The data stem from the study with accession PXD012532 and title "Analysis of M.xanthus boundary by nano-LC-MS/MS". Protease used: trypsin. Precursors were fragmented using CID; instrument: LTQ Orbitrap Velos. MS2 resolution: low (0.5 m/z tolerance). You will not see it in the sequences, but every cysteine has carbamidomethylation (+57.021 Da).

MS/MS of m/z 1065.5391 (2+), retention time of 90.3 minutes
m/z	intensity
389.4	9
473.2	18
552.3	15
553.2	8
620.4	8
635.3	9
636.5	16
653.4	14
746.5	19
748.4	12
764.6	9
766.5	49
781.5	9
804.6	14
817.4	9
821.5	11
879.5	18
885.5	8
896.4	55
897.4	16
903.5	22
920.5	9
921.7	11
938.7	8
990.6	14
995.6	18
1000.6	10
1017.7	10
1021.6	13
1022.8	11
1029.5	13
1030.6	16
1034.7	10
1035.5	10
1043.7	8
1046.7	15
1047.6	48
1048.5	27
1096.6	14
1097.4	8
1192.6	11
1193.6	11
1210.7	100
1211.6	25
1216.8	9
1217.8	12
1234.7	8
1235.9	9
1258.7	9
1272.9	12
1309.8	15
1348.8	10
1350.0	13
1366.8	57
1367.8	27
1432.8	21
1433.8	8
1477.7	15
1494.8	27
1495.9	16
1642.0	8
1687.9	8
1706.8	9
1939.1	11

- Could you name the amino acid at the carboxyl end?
  Arginine [R].

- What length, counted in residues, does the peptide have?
  Peptide length = 18 residues.

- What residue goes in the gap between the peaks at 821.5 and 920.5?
  The residue matching the gap of 99.0 is valine (V), residue mass 99.1.

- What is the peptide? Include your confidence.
  NLFNFQGVNTVDQTYTLR
Est. probability: 99%

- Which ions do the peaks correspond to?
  {"y3 +TLR": 389.4, "y4 +Y": 552.3, "y5 +T": 653.4, "y6 +Q": 781.5, "y7 +D": 896.4, "y8 +V": 995.6, "y9 +T": 1096.6, "y10 +N": 1210.7, "y11 +V": 1309.8, "y12 +G": 1366.8, "y13 +Q": 1494.8, "y14 +F": 1642.0, "b5": 636.5, "b6 +Q": 764.6, "b7 +G": 821.5, "b8 +V": 920.5, "b9 +N": 1034.7, "b11 +TV": 1234.7, "b13 +DQ": 1477.7, "y5-H2O": 635.3, "y7-NH3": 879.5, "y10-H2O": 1192.6, "y10-NH3": 1193.6, "y12-H2O": 1348.8, "b6-H2O": 746.5, "b7-NH3": 804.6, "b8-NH3": 903.5, "b11-H2O": 1216.8, "b17-NH3": 1939.1, "y7 13C": 897.4, "y9 13C": 1097.4, "y10 13C": 1211.6, "y12 13C": 1367.8, "y13 13C": 1495.9}